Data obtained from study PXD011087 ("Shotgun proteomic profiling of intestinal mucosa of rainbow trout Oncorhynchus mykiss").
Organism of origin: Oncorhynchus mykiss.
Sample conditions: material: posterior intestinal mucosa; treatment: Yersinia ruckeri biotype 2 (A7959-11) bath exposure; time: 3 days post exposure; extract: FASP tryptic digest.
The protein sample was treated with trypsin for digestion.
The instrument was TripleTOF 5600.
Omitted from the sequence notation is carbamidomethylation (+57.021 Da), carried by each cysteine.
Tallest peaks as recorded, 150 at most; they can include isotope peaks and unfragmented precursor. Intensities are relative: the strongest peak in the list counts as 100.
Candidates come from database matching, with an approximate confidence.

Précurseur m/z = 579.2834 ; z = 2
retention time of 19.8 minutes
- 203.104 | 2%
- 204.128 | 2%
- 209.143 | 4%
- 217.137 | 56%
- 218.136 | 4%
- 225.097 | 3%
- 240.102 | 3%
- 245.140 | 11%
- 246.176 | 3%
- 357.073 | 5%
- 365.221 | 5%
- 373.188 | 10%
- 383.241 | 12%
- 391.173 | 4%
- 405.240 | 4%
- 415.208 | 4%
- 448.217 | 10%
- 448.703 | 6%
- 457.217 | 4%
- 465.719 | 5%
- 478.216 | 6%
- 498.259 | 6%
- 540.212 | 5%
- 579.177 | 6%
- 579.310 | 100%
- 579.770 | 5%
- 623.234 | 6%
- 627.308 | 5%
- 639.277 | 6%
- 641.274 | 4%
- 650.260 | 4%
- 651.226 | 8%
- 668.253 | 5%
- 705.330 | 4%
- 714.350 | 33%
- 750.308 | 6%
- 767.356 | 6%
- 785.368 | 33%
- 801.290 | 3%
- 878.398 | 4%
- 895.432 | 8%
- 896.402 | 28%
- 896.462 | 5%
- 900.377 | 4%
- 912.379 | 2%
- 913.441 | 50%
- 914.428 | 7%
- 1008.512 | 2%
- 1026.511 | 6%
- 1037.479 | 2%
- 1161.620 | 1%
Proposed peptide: MIQASEDHVK
Reliability: low, 50%
Lower-ranked matches: MLQASEDHVK, low, 50%
Measured neutral mass: 1156.552 Da
Interpreted peaks, taking the likeliest candidate: 246.176 y2 | 383.241 y3 | 498.259 y4 | 627.308 y5 | 714.350 y6 | 785.368 y7 | 913.441 y8 | 457.217 y8(2+) | 1026.511 y9 | 373.188 b3 | 912.379 b8 | 767.356 y7-H2O | 895.432 y8-H2O | 896.402 y8-NH3 | 448.217 y8-H2O(2+) | 448.703 y8-NH3(2+) | 1008.512 y9-H2O | 217.137 a2